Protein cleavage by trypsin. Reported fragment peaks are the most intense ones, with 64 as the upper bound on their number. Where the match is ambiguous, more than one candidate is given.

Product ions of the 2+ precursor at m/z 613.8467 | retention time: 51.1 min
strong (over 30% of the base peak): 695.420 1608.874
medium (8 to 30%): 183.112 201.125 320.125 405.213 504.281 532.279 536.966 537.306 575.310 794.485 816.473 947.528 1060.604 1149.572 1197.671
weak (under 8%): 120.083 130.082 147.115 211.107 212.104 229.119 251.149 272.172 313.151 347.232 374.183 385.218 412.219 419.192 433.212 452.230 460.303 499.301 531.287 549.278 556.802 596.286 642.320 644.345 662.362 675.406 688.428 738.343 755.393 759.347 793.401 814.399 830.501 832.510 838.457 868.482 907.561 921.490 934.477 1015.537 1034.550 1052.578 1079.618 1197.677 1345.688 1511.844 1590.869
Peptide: FGDIVPVNLPR (0.99)
PTMs: none | Formula: C57H91N15O15 | Calculated monoisotopic mass: 1225.6819 Da | Precursor mass error: -2.5 ppm | Share of listed intensity explained: 38% | Cleavages seen: 7 of 10 | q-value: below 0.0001 | Observed mass: 1225.679 Da | Order not shown by the fragments: G2-D3, P6-V7, N8-L9
Interpreted peaks: 272.172 [y2], 499.301 [y4], 695.420 [y6], 794.485 [y7], 907.561 [y8], 1079.618 [y10], 320.125 [b3], 433.212 [b4], 532.279 [b5], 1052.578 [b10], 1034.550 [b10-H2O], 405.213 [a4], 504.281 [a5], 120.083 [immonium F]